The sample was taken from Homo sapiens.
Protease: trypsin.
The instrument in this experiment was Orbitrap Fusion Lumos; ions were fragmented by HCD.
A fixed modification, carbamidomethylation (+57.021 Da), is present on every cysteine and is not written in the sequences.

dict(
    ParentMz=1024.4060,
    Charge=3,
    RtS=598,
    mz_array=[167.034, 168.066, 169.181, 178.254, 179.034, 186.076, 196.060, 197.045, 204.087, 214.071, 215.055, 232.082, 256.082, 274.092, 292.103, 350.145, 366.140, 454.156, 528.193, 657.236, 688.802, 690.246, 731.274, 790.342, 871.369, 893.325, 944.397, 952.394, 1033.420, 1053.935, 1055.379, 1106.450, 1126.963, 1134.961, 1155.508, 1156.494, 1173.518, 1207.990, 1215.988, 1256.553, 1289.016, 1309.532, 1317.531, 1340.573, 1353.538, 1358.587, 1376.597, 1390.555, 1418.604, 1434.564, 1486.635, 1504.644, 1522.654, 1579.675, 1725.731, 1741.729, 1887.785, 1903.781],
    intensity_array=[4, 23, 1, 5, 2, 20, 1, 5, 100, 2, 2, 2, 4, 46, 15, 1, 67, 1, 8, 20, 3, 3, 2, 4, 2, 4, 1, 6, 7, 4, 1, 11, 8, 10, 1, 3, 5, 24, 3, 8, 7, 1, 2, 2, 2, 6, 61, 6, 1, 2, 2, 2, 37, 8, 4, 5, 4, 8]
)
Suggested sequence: unidentified